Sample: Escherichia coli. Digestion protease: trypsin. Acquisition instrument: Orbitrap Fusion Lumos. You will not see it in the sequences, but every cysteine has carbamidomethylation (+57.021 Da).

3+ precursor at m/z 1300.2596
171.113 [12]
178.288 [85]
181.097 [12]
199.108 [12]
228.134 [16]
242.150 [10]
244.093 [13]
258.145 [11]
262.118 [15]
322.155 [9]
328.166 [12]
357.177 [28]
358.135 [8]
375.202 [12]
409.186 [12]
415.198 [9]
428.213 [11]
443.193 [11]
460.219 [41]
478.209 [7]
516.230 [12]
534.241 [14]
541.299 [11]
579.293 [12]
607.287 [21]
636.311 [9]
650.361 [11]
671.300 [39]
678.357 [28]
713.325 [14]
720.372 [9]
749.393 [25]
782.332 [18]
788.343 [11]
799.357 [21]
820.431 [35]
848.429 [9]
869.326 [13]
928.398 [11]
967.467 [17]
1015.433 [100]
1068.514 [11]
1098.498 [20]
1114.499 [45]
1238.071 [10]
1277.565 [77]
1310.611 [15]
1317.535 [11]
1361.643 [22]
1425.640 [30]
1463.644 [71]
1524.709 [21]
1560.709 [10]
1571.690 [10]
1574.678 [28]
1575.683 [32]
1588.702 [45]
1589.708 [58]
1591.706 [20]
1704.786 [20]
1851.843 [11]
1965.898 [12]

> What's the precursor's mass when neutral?
It is 3897.757 Da, since (m/z − 1.00728) × 3 gives that value.

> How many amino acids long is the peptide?
32 residues in total.

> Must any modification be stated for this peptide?
Yes, specifically oxidation on M9.

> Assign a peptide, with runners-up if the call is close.
INELAHAAM[Oxidation]TNQDYPTFNFLQWYVSEQHEEEK (prob. 99%)

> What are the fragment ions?
y(4) at 534.241, y(5) +H at 671.300, y(6) +Q at 799.357, y(7) +E at 928.398, y(8) +S at 1015.433, y(9) +V at 1114.499, y(10) +Y at 1277.565, y(11) +W at 1463.644, y(12) +Q at 1591.706, y(13) +L at 1704.786, y(14) +F at 1851.843, y(15) +N at 1965.898, y(25)++ at 1575.683, b(2) +IN at 228.134, b(3) +E at 357.177, b(5) +LA at 541.299, b(6) +H at 678.357, b(7) +A at 749.393, b(7)++ at 375.202, b(8) +A at 820.431, b(9) +M[Oxidation] at 967.467, b(10) +T at 1068.514, b(12) +NQ at 1310.611, b(13) +D at 1425.640, b(13)++ at 713.325, b(14) +Y at 1588.702, y(2)-H2O at 258.145, y(4)-H2O at 516.230, y(6)-NH3 at 782.332, y(12)-NH3 at 1574.678, y(17)-H2O++ at 1098.498, b(13)-CH4SO at 1361.643, b(14)-CH4SO at 1524.709, b(14)-NH3 at 1571.690, a(6) at 650.361, a(14) at 1560.709, internal-PT-CO at 171.113, internal-PT-H2O at 181.097, internal-PT at 199.108, internal-LQ at 242.150, internal-NE at 244.093, internal-FN at 262.118, internal-NQD at 358.135, internal-FNF at 409.186, internal-NELA at 428.213, internal-PTFN at 460.219, internal-QWY at 478.209, internal-PTFNF at 607.287, internal-PTFNFL at 720.372, b(14) isotope at 1589.708

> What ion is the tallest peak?
m/z 1015.433 corresponds to y(8), i.e. the last 8 residues (SEQHEEEK), charge 1+.

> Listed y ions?
y4, y5, y6, y7, y8, y9, y10, y11, y12, y13, y14, y15 and y25.

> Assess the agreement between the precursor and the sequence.
The theoretical value, m/z 1300.2600, yields a relative error of -0.3 ppm.